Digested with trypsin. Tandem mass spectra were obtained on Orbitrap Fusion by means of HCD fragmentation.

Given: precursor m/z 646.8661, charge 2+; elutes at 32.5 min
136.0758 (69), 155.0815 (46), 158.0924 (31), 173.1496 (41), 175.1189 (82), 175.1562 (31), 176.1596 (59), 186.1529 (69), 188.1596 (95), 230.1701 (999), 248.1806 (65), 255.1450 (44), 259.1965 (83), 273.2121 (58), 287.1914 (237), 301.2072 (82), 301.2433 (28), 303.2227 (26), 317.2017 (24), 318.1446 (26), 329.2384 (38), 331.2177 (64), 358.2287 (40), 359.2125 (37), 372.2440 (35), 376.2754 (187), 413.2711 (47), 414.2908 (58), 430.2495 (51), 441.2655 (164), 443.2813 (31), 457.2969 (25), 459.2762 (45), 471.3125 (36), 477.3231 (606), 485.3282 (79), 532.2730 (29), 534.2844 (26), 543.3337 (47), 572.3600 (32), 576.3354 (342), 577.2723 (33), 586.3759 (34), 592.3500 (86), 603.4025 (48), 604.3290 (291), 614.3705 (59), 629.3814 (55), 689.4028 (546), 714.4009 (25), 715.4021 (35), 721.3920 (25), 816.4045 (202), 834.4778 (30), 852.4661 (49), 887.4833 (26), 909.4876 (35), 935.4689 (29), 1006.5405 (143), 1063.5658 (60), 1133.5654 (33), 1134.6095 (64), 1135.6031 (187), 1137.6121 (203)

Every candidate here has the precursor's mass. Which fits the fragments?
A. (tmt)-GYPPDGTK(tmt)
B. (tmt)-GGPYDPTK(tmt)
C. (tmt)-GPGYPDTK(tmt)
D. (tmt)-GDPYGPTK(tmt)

C, (tmt)-GPGYPDTK(tmt).

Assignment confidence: confident
Fragment annotation: Y immonium at 136.0758, int PG at 155.0815, whole tag at 230.1701, a1 at 259.1965, b1 at 287.1914, int PGY at 318.1446, y1 at 376.2754, a3 at 413.2711, b3 at 441.2655, y2 at 477.3231, a4 at 576.3354, y3 at 592.3500, b4 at 604.3290, y4 at 689.4028, b6 at 816.4045, y5 at 852.4661, y6 at 909.4876, y7 at 1006.5405